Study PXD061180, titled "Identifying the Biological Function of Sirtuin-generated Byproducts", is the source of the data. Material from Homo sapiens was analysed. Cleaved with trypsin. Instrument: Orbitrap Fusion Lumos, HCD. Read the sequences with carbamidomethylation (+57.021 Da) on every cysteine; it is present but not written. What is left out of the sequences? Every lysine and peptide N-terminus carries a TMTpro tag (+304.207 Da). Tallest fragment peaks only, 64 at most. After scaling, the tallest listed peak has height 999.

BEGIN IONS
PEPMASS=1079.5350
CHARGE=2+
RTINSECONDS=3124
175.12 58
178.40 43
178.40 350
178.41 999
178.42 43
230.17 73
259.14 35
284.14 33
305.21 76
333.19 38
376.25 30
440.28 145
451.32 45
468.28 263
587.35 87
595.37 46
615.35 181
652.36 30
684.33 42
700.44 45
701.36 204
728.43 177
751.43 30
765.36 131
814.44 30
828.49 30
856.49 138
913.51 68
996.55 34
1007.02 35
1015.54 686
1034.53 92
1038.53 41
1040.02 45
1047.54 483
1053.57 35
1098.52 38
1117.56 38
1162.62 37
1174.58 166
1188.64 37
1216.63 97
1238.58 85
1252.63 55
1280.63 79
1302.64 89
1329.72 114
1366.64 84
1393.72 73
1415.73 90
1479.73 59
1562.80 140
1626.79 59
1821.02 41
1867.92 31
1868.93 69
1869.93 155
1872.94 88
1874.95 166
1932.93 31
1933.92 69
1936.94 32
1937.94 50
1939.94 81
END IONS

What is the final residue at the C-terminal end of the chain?
Arginine, R.

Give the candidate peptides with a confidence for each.
YFLQGM[Oxidation]GYIPSASM[Oxidation]TR (very high, 99%)

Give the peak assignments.
175.12 -> y1; 259.14 -> y2-NH3; 305.21 -> intact tag; 440.28 -> a1; 468.28 -> b1; 587.35 -> a2; 615.35 -> b2; 700.44 -> a3; 701.36 -> y7-CH4SO; 728.43 -> b3; 765.36 -> y7; 814.44 -> y8-CH4SO; 828.49 -> a4; 856.49 -> b4; 913.51 -> b5; 996.55 -> b6-CH4SO; 1034.53 -> y10-CH4SO; 1047.54 -> prec-CH4SO(2+); 1053.57 -> b7-CH4SO; 1098.52 -> y10; 1117.56 -> b7; 1216.63 -> b8-CH4SO; 1238.58 -> y12-CH4SO; 1280.63 -> b8; 1329.72 -> b9-CH4SO; 1366.64 -> y13-CH4SO; 1393.72 -> b9; 1479.73 -> y14-CH4SO; 1626.79 -> y15-CH4SO

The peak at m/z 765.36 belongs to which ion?
m/z 765.36 represents y7, namely the last 7 residues (PSASMTR), charge 1+.

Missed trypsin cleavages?
No site was missed.

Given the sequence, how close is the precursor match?
Theoretical m/z 1079.5352; mass error -0.2 ppm.

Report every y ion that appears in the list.
y1, y7 and y10.